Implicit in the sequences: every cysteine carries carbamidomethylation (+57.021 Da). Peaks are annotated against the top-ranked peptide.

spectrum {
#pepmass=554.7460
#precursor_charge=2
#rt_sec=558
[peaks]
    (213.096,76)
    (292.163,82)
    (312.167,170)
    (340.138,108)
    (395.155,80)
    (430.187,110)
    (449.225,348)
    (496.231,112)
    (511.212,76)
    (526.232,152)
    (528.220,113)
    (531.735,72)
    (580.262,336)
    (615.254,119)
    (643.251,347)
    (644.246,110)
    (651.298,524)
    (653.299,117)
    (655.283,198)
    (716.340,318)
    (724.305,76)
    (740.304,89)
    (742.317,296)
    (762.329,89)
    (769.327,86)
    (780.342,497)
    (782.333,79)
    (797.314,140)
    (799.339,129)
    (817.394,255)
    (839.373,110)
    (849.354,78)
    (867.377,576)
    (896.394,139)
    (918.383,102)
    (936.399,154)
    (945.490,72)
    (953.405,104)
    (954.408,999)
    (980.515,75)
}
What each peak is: 954.408 y9, 867.377 y8, 651.298 y6, 780.342 y7, 449.225 y4, 580.262 y5, 312.167 y3, 936.399 y9-H2O, 526.232 y10++, 797.314 b8, 896.394 b9, 953.405 b10, 762.329 y7-H2O, 769.327 a8, 849.354 y8-H2O, 511.212 b6-H2O, 213.096 y2
Proposed sequence: GPSSEAMHVGH (99%)
Modifications: none
Explained intensity: 59%
Bond coverage: 10 of 10
Source protein: Tryptophan--tRNA ligase, cytoplasmic (WARS1, P23381)
Protein positions: 163-173
Organism: Homo sapiens
Precursor neutral mass: 1107.477 Da
Order taken from the database: none

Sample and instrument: Sampled organism(s): Homo sapiens. Sample details: material: esophagogastric junction tissue. The peptides result from digestion with trypsin. Acquisition instrument: autoflex.